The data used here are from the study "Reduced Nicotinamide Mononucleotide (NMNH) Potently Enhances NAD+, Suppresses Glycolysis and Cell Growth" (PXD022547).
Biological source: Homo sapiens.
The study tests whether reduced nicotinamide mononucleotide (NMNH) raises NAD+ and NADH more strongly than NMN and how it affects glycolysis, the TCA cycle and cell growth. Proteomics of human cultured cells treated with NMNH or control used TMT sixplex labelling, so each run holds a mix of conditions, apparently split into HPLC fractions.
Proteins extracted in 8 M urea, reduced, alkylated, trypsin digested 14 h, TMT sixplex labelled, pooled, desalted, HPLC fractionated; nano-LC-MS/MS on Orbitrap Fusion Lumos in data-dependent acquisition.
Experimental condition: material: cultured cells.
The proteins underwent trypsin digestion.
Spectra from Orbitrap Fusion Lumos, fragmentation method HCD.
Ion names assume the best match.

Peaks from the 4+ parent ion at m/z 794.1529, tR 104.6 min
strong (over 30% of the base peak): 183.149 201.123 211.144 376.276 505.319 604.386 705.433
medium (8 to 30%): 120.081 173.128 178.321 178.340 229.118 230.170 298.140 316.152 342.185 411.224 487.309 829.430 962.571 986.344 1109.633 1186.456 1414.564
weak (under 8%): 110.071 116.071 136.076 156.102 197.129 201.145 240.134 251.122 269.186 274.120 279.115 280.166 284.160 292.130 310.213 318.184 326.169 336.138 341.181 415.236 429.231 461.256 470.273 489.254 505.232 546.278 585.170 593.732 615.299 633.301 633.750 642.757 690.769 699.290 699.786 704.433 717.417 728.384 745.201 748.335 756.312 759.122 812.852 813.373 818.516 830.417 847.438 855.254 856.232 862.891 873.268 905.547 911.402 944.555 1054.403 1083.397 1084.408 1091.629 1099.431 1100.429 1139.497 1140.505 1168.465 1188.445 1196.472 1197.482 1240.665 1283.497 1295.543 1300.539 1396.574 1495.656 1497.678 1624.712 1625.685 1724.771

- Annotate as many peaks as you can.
  376.276: y1 +K(tmt), 505.319: y2 +E, 604.386: y3 +V, 705.433: y4 +T, 818.516: y5 +L, 905.547: y6 +S, 962.571: y7 +G, 1109.633: y8 +F, 1240.665: y9 +M, 229.118: b2 +DI, 316.152: b3 +S, 429.231: b4 +I, 830.417: b7 +LQC(cam), 1139.497: b10 +HGD, 1414.564: b12 +C(cam)D, 756.312: b13²⁺ +P, 1624.712: b14 +L, 812.852: b14²⁺, 487.309: y2-H2O, 944.555: y7-H2O, 1091.629: y8-H2O, 298.140: b3-H2O, 411.224: b4-H2O, 813.373: b7-NH3, 1396.574: b12-H2O, 699.290: b12-NH3²⁺, 201.123: a2, 183.149: internal PL-CO, 197.129: internal VP, 211.144: internal PL, 251.122: internal MF-CO, 274.120: internal FGS-H2O, 279.115: internal MF, 292.130: internal FGS, 310.213: internal PLV, 326.169: internal DPL, 336.138: internal MFG, 342.185: internal PLM, 489.254: internal PLMF, 633.301: internal PLMFGS, 110.071: immonium H, 120.081: immonium F, 230.170: tag ion, 1140.505: b10+i

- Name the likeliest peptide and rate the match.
  DISILQC(cam)HGDC(cam)DPLVPLMFGSLTVEK(tmt)
Match confidence: near certain, 99%

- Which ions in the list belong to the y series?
  y1, y2, y3, y4, y5, y6, y7, y8 and y9.